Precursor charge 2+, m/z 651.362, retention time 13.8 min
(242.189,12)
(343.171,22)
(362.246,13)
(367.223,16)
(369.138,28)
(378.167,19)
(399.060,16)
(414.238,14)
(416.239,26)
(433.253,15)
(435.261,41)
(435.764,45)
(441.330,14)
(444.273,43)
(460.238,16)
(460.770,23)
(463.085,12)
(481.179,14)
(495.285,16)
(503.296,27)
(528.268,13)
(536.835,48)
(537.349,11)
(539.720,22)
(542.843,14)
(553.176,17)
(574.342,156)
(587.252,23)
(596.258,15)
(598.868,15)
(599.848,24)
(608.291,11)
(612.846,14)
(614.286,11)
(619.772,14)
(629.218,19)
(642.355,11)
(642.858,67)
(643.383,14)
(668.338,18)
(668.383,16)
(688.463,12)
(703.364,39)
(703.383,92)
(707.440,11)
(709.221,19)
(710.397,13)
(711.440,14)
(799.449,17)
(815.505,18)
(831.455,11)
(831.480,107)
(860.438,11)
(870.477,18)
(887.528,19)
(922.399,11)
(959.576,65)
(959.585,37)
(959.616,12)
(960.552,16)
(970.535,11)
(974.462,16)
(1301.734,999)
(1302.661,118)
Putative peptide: NDIKKEAAGISR (99%)
Modifications: none | Calculated monoisotopic mass: 1300.7099 Da | Explained intensity: 61% | Protein match: Large ribosomal subunit protein bL33c (rpl33, P56796) | Residues: 21-32 | Order taken from the database: N1-D2, G9-R12
Peak assignments: y8(2+) 416.239, y5 503.296, y10(2+) 536.835, y6 574.342, precursor-NH3(2+) 642.858, y7 703.383, b6-H2O 710.397, b7 799.449, y8 831.480, b8 870.477, y9 959.576, precursor 1301.734

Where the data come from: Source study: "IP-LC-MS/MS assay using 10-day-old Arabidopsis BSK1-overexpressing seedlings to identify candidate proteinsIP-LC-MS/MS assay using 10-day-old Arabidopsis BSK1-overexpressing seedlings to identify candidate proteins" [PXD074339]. Sample origin: Arabidopsis thaliana. Sample conditions: material: seedlings; time: 10 days; extract: anti-GFP immunoprecipitation. The protein sample was treated with trypsin for digestion. Instrument and fragmentation method: timsTOF Pro, CID.